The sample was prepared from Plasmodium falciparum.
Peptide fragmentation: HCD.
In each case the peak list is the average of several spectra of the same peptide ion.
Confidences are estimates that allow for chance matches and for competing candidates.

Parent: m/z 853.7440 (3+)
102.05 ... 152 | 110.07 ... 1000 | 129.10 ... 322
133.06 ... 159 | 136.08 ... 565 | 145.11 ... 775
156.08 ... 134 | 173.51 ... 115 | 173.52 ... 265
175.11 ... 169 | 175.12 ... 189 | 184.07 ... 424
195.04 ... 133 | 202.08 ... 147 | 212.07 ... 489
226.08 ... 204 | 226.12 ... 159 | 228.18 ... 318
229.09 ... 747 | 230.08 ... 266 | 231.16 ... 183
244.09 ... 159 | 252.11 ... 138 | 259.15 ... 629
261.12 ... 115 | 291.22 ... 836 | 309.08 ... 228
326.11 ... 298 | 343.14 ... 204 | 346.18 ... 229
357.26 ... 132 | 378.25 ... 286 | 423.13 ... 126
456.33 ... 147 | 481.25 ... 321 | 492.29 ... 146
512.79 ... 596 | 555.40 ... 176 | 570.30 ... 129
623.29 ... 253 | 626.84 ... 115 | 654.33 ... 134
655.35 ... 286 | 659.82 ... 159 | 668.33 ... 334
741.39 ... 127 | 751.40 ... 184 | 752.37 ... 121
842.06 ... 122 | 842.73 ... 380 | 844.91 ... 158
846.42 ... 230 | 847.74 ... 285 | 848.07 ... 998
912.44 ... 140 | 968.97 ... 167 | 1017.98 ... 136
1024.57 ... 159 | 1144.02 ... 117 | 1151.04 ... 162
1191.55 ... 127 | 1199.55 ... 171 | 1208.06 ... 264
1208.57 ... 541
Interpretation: (+144.10)-NSYNNNNNNNIDVNRYNSK(+144.10)
Estimated probability: 0.99
Modified residues: an iTRAQ 4-plex tag on the N-terminus and an iTRAQ 4-plex tag on K19
Elemental formula: C99[13C]6H163N35[15N]2O38
Theoretical neutral mass: 2558.2102 Da
Explained intensity: 43%
Stretches of unproven order: Y3-N4, V13-R15
Fragment matches:
102.05 ... 152 none | 110.07 ... 1000 none | 129.10 ... 322 none
133.06 ... 159 none | 136.08 ... 565 Y immonium | 145.11 ... 775 intact tag
156.08 ... 134 none | 173.51 ... 115 none | 173.52 ... 265 none
175.11 ... 169 none | 175.12 ... 189 none | 184.07 ... 424 none
195.04 ... 133 none | 202.08 ... 147 none | 212.07 ... 489 none
226.08 ... 204 none | 226.12 ... 159 none | 228.18 ... 318 none
229.09 ... 747 none | 230.08 ... 266 none | 231.16 ... 183 a1
244.09 ... 159 none | 252.11 ... 138 none | 259.15 ... 629 b1
261.12 ... 115 none | 291.22 ... 836 y1 | 309.08 ... 228 none
326.11 ... 298 none | 343.14 ... 204 NNN internal | 346.18 ... 229 b2
357.26 ... 132 none | 378.25 ... 286 y2 | 423.13 ... 126 none
456.33 ... 147 none | 481.25 ... 321 a3 | 492.29 ... 146 y3
512.79 ... 596 y7^2 | 555.40 ... 176 none | 570.30 ... 129 y8^2
623.29 ... 253 b4 | 626.84 ... 115 y9^2 | 654.33 ... 134 none
655.35 ... 286 y4 | 659.82 ... 159 none | 668.33 ... 334 none
741.39 ... 127 none | 751.40 ... 184 none | 752.37 ... 121 none
842.06 ... 122 none | 842.73 ... 380 none | 844.91 ... 158 none
846.42 ... 230 y13-NH3^2 | 847.74 ... 285 precursor-H2O^3 | 848.07 ... 998 precursor-NH3^3
912.44 ... 140 none | 968.97 ... 167 y15^2 | 1017.98 ... 136 none
1024.57 ... 159 y7 | 1144.02 ... 117 none | 1151.04 ... 162 y18^2
1191.55 ... 127 none | 1199.55 ... 171 none | 1208.06 ... 264 none
1208.57 ... 541 none